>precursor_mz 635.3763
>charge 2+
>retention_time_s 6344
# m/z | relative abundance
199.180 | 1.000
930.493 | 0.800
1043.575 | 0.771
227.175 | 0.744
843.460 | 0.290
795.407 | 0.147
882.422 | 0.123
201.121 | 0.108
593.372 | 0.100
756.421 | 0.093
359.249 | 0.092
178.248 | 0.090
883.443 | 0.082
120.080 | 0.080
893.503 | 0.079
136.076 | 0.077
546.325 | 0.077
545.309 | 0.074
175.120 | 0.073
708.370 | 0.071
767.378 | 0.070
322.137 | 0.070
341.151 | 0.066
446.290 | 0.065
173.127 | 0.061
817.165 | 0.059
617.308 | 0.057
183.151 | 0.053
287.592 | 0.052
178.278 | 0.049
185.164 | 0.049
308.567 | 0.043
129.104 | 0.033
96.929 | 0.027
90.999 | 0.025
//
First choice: LLISSYFSIVK
Confidence in the match: 99%
Elemental formula: C62H100N12O16 | Bond coverage: 4 of 10 | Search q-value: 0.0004 | Residues whose order the peaks leave open: Y6-K11
Peak annotations:
756.421	y6+
843.460	y7+
930.493	y8+
1043.575	y9+
227.175	b2+
129.104	y1-H2O+
199.180	a2+
173.127	internal IS-CO
201.121	internal IS
120.080	F immonium
136.076	Y immonium

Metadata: Sample conditions: organism: Saccharomyces cerevisiae. Protease: trypsin. Tandem mass spectra were obtained by HCD.